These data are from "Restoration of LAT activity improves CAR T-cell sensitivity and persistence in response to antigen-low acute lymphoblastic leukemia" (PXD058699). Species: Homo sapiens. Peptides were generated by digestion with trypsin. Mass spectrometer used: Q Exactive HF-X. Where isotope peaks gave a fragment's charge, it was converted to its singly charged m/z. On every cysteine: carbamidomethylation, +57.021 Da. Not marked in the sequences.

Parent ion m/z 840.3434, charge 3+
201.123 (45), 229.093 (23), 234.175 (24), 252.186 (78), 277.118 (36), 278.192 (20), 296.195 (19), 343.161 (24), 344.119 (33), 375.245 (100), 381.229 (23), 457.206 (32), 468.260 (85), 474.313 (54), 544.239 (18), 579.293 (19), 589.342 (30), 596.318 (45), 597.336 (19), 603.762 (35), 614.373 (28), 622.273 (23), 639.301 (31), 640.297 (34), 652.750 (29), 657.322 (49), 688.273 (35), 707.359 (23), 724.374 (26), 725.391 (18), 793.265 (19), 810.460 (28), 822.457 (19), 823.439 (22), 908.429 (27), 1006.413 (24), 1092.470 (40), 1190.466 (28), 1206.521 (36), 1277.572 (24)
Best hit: LSLNNDIFEANS[Phospho]DS[Phospho]DQQSETK[Label:2H(4)]
Conf.: near certain, 99%
Modified residues: phosphorylation on S12, phosphorylation on S14 and a SILAC label on K21
Theoretical neutral mass: 2518.0088 Da
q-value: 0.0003
Taxon: Homo sapiens
Measured neutral mass: 2518.008 Da
Marked peaks:
ion	m/z
y4	468.260
y2	252.186
b6	657.322
b2	201.123
y5	596.318
int. FE	277.118
y12-H3PO4++	688.273
b6-NH3	640.297
int. NND	344.119
int. LNND	457.206
b6-H2O	639.301
y11-H3PO4++	652.750
y10-H3PO4	1190.466
y8-H3PO4	908.429
y6	724.374
y8	1006.413
int. NDI	343.161
y2-H2O	234.175
y3	381.229
int. NN	229.093
y6-NH3	707.359
y5-NH3	579.293
y13-NH3++	793.265
b3-H2O	296.195